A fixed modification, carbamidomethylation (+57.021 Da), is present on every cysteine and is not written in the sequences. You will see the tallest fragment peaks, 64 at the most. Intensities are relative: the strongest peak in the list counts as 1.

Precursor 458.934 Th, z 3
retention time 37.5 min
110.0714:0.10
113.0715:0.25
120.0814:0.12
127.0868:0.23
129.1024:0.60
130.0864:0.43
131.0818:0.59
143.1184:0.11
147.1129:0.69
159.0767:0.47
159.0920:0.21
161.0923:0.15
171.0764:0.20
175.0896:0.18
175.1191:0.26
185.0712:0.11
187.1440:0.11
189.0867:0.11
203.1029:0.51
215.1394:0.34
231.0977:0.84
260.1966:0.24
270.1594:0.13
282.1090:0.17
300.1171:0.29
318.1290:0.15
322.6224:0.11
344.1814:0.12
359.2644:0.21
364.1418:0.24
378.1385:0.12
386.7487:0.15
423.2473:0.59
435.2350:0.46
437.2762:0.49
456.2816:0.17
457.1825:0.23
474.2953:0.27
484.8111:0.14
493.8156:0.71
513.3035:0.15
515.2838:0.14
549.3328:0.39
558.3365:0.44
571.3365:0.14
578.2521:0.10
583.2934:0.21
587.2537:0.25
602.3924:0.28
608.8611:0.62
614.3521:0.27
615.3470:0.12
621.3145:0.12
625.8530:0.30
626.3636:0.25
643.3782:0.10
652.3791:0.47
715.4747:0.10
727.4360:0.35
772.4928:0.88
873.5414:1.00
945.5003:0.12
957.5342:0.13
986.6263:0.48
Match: ASTELTGLKDVIK
Confidence: very strong, 99%
Mods: none | Molecular formula: C60H107N15O21 | Theoretical neutral mass: 1373.7766 Da | Protein: DDB1- and CUL4-associated factor 8 (DCAF8, Q5TAQ9) | Location: 511-523 | Organism: Homo sapiens | Order not fixed by the main ion series: none
Ion assignments:
110.0714:0.10 ?
113.0715:0.25 ?
120.0814:0.12 ?
127.0868:0.23 ?
129.1024:0.60 y1-H2O
130.0864:0.43 y1-NH3
131.0818:0.59 a2
143.1184:0.11 ?
147.1129:0.69 y1
159.0767:0.47 b2
159.0920:0.21 ?
161.0923:0.15 internal ST-CO
171.0764:0.20 internal ST-H2O
175.0896:0.18 ?
175.1191:0.26 ?
185.0712:0.11 ?
187.1440:0.11 internal LT-CO
189.0867:0.11 internal ST
203.1029:0.51 internal TE-CO
215.1394:0.34 internal LT
231.0977:0.84 internal TE
260.1966:0.24 y2
270.1594:0.13 ?
282.1090:0.17 ?
300.1171:0.29 internal STE-H2O
318.1290:0.15 internal STE
322.6224:0.11 ?
344.1814:0.12 internal TEL
359.2644:0.21 y3
364.1418:0.24 ?
378.1385:0.12 ?
386.7487:0.15 y7^2+
423.2473:0.59 ?
435.2350:0.46 ?
437.2762:0.49 y8^2+
456.2816:0.17 y4-H2O
457.1825:0.23 ?
474.2953:0.27 y4
484.8111:0.14 y9-H2O^2+
493.8156:0.71 y9^2+
513.3035:0.15 ?
515.2838:0.14 ?
549.3328:0.39 y10-H2O^2+
558.3365:0.44 y10^2+
571.3365:0.14 ?
578.2521:0.10 ?
583.2934:0.21 ?
587.2537:0.25 ?
602.3924:0.28 y5
608.8611:0.62 y11^2+
614.3521:0.27 ?
615.3470:0.12 ?
621.3145:0.12 ?
625.8530:0.30 ?
626.3636:0.25 ?
643.3782:0.10 y12-H2O^2+
652.3791:0.47 y12^2+
715.4747:0.10 y6
727.4360:0.35 ?
772.4928:0.88 y7
873.5414:1.00 y8
945.5003:0.12 ?
957.5342:0.13 ?
986.6263:0.48 y9

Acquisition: Sample organism: Homo sapiens. Frag. method: HCD.